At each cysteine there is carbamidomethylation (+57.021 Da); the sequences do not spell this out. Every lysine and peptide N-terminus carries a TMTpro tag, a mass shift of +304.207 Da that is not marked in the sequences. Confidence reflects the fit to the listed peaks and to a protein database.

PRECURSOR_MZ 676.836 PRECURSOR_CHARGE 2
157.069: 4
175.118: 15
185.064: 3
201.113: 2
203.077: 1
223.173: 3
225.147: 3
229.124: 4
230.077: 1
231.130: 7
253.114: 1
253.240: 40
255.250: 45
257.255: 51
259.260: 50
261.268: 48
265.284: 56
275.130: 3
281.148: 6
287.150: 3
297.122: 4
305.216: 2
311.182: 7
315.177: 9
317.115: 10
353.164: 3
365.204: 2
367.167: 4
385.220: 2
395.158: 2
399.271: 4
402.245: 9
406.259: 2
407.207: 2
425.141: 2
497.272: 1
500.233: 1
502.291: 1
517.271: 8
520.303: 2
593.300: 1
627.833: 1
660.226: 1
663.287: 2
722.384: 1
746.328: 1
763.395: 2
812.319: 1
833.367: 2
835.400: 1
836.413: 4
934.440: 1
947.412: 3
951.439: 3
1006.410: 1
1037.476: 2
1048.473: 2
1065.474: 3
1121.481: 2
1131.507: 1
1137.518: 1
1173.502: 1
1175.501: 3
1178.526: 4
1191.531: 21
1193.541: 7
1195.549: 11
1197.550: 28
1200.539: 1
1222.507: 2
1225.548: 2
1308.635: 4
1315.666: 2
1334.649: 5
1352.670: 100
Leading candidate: TNSNDDNIR
Match probability: 0.90
Mods: only the fixed ones; Formula: C47[13C]7H90N16[15N]2O22; Monoisotopic mass: 1351.6653 Da; Intensity explained: 24%; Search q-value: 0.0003; Precursor neutral mass: 1351.657 Da; Order not fixed by the main ion series: S3-D5
Labelled peaks:
175.12  y1
305.22  whole tag
385.22  y3-NH3
402.25  y3
406.26  b1
502.29  b2-H2O
517.27  y4
520.30  b2
833.37  y7
836.41  b5
947.41  y8
951.44  b6
1037.48  a7
1065.47  b7
1352.67  precursor

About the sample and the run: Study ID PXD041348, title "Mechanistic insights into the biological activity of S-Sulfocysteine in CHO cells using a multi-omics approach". The biological source of the sample is Cricetulus griseus. Recorded for this sample: run type: fraction series; strain: CHO-K1 GS; material: cells; extract: tryptic peptides, high pH reversed-phase fraction; fraction: fraction 1. Proteolytic enzyme: trypsin. MS instrument: timsTOF Pro.